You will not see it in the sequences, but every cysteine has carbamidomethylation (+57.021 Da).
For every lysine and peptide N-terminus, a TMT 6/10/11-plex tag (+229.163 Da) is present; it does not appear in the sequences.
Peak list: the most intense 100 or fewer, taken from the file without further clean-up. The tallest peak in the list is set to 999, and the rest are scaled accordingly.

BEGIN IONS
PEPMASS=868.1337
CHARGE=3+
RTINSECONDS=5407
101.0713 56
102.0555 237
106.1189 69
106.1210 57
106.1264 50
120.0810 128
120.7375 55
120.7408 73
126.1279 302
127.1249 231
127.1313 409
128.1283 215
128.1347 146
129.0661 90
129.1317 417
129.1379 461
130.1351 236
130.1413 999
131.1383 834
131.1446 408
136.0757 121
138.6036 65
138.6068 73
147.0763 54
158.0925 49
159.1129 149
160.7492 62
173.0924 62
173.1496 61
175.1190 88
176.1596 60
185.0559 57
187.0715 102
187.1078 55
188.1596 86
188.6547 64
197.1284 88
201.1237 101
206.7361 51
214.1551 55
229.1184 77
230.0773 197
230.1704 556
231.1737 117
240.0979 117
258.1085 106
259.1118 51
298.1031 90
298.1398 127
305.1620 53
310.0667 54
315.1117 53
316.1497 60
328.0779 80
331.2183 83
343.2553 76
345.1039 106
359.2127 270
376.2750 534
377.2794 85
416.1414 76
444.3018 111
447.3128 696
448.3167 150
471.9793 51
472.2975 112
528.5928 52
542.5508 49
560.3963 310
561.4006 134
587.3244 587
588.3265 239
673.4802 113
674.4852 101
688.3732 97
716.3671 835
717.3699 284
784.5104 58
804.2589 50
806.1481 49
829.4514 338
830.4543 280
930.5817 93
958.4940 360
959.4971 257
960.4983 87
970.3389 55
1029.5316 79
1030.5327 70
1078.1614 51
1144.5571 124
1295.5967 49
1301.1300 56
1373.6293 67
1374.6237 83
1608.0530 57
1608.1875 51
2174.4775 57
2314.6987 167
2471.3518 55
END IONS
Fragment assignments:
130.14	tag reporter
716.37	b4
131.14	tag reporter
447.31	y2
587.32	b3
230.17	whole tag
376.28	y1
129.14	tag reporter
129.13	tag reporter
127.13	tag reporter
131.14	tag reporter
958.49	b6
829.45	b5
560.40	y3
126.13	tag reporter
717.37	b4 M+1
830.45	b5 M+1
359.21	b1
959.50	b6 M+1
588.33	b3 M+1
102.06	imm E
130.14	tag reporter
127.12	tag reporter
128.13	tag reporter
230.08	internal DN
448.32	y2 M+1
159.11	internal SV-28
128.13	tag reporter
561.40	y3 M+1
298.14	internal DLS-18
1144.56	b8
240.10	internal EQ-18
231.17	whole tag M+1
673.48	y4
472.30	b2
444.30	a2
345.10	internal DND
258.11	internal EQ
187.07	internal AD
201.12	internal LS
674.49	y4 M+1
688.37	a4
930.58	y6
960.50	b6 M+2
377.28	y1 M+1
331.22	a1
1374.62	b10 M+1
1029.53	b7
229.12	internal ID
416.14	internal ADND
1030.53	b7 M+1
1373.63	b10
316.15	internal DLS
784.51	y5-17
101.07	imm Q
187.11	internal SV
Top candidate: EIDELEADNDLSVEQLLAK (confident)
Mods: only the fixed ones
Elemental formula: C107[13C]8H190N24[15N]2O41
Calculated mass: 2601.3791 Da
Error: +0.1 ppm
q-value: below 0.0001
Precursor neutral mass: 2601.379 Da
Order not fixed by the main ion series: N9-D10, L11-V13, E14-Q15

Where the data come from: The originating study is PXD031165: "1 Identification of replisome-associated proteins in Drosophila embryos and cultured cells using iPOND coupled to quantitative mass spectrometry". The sample was taken from Drosophila melanogaster. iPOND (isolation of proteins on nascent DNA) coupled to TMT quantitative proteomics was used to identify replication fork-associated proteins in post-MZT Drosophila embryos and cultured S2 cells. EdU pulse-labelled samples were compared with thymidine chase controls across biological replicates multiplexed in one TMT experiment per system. Conditions of this sample: material: whole embryos; time: 3-5 h after egg laying (post-MZT); extract: iPOND streptavidin pull-down of EdU-labelled nascent chromatin; multiplexed conditions: EdU pulse and thymidine chase replicates. The proteins were cleaved with trypsin. Fragment ions were generated by HCD.